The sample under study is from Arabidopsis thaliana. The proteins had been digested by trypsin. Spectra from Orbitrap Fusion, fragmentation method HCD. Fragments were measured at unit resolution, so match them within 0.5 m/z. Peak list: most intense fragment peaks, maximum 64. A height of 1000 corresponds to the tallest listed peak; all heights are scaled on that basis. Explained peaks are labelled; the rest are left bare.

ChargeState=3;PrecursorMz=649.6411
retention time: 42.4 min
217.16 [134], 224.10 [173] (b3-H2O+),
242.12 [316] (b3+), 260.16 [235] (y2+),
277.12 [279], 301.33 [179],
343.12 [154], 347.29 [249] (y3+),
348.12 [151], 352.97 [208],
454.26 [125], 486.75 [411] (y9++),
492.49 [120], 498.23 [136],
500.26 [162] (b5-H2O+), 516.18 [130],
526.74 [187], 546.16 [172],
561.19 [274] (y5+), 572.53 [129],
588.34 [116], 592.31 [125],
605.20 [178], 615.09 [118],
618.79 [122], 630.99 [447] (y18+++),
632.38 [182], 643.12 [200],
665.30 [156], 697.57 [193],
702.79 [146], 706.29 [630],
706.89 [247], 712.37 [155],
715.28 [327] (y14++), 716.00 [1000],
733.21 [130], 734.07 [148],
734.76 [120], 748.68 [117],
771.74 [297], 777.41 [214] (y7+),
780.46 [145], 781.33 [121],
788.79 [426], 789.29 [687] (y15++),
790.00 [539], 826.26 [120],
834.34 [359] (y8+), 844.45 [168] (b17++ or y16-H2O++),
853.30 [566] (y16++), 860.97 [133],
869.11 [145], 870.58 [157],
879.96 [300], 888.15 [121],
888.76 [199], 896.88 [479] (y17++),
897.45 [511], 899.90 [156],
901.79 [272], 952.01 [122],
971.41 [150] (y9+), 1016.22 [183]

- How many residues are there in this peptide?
  19 residues long.

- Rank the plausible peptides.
  #1 GPSEFEANGSHGTDTLSLK: 99%